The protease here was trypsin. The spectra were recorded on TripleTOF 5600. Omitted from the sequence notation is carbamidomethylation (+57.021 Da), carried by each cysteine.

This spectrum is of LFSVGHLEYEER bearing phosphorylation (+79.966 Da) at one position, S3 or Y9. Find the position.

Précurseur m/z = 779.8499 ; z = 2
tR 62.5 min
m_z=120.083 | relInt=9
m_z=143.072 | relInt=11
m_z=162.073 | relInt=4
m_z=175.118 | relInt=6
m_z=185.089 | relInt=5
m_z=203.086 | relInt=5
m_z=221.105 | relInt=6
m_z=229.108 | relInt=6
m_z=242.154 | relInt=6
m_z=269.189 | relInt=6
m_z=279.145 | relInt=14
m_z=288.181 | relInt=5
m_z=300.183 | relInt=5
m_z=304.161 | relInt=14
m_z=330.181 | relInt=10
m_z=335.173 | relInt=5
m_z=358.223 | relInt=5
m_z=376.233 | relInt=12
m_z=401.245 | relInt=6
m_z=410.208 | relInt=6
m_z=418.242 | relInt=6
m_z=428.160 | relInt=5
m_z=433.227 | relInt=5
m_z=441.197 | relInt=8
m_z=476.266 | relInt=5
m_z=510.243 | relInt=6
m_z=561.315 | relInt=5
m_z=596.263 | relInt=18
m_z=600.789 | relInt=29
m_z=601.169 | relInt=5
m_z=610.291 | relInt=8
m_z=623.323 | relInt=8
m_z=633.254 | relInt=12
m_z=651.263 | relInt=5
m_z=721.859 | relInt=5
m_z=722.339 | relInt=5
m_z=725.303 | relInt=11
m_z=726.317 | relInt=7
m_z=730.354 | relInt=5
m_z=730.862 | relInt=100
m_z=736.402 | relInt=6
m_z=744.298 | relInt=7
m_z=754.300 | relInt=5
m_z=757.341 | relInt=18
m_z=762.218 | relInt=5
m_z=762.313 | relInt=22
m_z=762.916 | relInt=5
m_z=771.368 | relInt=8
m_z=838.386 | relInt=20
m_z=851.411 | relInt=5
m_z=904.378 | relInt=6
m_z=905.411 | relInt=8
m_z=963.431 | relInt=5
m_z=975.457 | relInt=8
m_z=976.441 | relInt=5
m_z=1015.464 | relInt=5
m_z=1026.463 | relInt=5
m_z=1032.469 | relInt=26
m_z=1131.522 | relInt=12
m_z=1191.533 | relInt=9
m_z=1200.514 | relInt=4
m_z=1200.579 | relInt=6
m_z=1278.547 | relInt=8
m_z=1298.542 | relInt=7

S3 bears the modification, and the peptide is LFS[Phospho]VGHLEYEER. A modification at S3 accounts for y4 at 596.263, y6 at 838.386 and y8 at 1032.469, whereas one at Y9 does not.

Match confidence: 99%
Ion assignments: 120.083 [imm(F)], 175.118 [y1], 304.161 [y2], 330.181 [b3-H3PO4], 428.160 [b3], 433.227 [b8-H3PO4^2+], 596.263 [y4], 600.789 [y10-H3PO4^2+], 623.323 [b6-H3PO4], 725.303 [y5], 730.862 [precursor-H3PO4^2+], 736.402 [b7-H3PO4], 838.386 [y6], 963.431 [b8], 975.457 [y7], 1015.464 [y8-NH3], 1032.469 [y8], 1131.522 [y9], 1200.579 [y10-H3PO4], 1298.542 [y10]